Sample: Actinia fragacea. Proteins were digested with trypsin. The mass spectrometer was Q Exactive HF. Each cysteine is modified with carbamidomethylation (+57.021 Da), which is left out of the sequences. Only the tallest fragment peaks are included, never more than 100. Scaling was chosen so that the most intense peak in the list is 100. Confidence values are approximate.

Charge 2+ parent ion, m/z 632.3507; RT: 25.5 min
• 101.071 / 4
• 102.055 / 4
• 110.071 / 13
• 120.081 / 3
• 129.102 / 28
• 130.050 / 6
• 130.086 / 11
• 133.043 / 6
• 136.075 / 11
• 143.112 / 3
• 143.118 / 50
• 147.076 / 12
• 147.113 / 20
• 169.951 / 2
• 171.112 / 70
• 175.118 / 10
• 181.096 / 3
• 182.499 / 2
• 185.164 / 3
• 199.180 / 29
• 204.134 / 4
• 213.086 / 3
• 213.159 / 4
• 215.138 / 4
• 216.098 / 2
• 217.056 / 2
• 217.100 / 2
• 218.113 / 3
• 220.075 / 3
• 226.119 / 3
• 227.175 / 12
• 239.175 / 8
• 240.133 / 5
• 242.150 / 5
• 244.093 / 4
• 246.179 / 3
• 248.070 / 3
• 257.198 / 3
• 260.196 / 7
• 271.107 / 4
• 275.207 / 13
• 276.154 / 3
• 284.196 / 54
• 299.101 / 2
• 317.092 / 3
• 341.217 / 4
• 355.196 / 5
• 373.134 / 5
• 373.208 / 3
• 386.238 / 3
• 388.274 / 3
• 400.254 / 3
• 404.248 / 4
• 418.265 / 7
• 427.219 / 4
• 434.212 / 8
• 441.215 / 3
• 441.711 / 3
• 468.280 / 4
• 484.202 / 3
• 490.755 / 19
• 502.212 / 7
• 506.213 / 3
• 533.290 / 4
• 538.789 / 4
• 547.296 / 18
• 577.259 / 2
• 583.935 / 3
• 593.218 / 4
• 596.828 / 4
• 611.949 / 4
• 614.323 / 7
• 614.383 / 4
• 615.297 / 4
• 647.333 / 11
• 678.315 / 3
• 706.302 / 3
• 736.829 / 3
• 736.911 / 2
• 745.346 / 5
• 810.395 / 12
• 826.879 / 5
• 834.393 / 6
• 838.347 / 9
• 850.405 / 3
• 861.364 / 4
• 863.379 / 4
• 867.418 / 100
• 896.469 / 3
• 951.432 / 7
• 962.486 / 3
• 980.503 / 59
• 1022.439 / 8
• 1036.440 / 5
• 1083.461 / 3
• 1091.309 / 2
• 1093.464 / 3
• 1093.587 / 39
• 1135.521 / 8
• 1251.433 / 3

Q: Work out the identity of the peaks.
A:
- 147.11: y1
- 275.21: y2
- 404.25: y3
- 533.29: y4
- 647.33: y5
- 810.40: y6
- 867.42: y7
- 434.21: y7^2
- 980.50: y8
- 490.76: y8^2
- 1093.59: y9
- 547.30: y9^2
- 596.83: y10^2
- 171.11: b2
- 284.20: b3
- 129.10: y1-H2O
- 130.09: y1-NH3
- 257.20: y2-H2O
- 386.24: y3-H2O
- 962.49: y8-H2O
- 143.12: a2
- 185.16: int VL-CO
- 199.18: int LL-CO
- 213.16: int VL
- 216.10: int NE-CO
- 227.18: int LL
- 244.09: int NE
- 373.13: int NEE
- 102.06: immonium E
- 136.08: immonium Y

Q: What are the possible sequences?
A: AVLLGYNEEKK
Assignment confidence: very strong